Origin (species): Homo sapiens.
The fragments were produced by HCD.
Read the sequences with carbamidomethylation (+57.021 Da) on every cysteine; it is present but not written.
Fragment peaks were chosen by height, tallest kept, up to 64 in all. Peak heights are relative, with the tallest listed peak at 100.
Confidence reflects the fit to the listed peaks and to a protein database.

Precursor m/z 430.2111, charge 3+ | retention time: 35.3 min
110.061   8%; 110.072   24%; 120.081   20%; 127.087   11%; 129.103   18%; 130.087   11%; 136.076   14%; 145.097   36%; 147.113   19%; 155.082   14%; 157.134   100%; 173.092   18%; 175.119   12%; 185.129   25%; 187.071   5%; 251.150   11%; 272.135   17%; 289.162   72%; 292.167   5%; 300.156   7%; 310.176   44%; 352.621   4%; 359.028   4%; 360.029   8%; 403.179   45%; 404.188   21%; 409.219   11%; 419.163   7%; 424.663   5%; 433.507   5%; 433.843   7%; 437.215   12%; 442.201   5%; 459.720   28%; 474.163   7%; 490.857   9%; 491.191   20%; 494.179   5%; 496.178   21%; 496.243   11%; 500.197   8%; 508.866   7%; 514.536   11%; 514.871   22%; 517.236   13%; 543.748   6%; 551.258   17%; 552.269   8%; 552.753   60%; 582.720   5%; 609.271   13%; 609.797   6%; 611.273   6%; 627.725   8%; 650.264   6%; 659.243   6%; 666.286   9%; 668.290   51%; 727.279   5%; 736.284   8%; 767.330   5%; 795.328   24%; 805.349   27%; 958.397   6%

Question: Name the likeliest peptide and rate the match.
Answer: ALADLHGDGEYK
Certainty: 99%

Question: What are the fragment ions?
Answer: 110.072 (immonium H) | 129.103 (y1-H2O) | 130.087 (y1-NH3) | 136.076 (immonium Y) | 147.113 (y1) | 157.134 (a2) | 185.129 (b2) | 187.071 (internal AD) | 251.150 (internal LH) | 292.167 (y2-H2O) | 300.156 (internal LAD) | 310.176 (y2) | 403.179 (y7 2+) | 437.215 (internal ADLH) | 459.720 (y8 2+) | 496.243 (y4) | 517.236 (y9 2+) | 543.748 (y10-H2O 2+) | 552.753 (y10 2+) | 611.273 (y5) | 668.290 (y6) | 805.349 (y7)

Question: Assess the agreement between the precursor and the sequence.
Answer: The calculated m/z comes out at 430.2105, for an error of +1.5 ppm.

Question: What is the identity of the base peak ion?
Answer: For m/z 157.134, the assignment is a2: the first 2 residues (AL), charge 1+, minus CO.

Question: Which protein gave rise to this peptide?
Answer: BBSome complex member BBS1 (BBS1, Q8NFJ9), residues 42 to 53.